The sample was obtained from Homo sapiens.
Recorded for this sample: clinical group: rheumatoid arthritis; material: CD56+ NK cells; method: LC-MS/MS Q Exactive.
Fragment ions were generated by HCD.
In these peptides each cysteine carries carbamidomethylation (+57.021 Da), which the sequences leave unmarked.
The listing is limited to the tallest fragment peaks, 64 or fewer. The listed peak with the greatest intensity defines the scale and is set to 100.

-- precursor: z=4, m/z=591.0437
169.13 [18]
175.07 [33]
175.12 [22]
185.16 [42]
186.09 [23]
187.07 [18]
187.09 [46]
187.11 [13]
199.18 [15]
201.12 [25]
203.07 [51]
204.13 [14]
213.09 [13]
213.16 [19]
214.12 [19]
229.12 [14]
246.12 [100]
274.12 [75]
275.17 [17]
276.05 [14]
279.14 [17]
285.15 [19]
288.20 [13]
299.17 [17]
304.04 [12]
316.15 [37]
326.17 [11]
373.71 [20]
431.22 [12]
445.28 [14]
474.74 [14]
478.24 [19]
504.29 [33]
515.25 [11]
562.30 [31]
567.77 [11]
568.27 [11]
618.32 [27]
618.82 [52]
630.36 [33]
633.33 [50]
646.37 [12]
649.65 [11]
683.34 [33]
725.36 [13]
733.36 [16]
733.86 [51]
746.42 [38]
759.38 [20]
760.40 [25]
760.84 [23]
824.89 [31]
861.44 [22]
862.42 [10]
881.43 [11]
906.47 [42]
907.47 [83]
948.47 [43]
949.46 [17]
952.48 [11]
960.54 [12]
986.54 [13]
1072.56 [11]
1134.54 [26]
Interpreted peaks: {"504.29": "y4", "633.33": "y5 +E", "746.42": "y6 +L", "373.71": "y6 2+", "861.44": "y7 +D", "431.22": "y7 2+", "948.47": "y8 +S", "474.74": "y8 2+", "1134.54": "y10 +GE", "567.77": "y10 2+", "760.84": "y14 2+", "824.89": "y15 2+ +K", "881.43": "y16 2+ +I", "649.65": "y18 3+ +NA", "203.07": "b2 +SD", "316.15": "b3 +L", "175.07": "a2", "285.15": "int. VNA", "299.17": "int. NAI", "568.27": "y10 2+ 13C"}
Candidate sequences: {"SDLVNAIKADAEGESDLENSRK": "firm, 99%"}
Modifications: none; Chemical formula: C96H161N29O40; Share of listed intensity explained: 32%; Bond coverage: 12 of 21; From protein: Talin-1 (TLN1, Q9Y490); Location: 834-855; Stretches of unproven order: S1-D2, N5-A6, A9-E12, G13-E14, N19-K22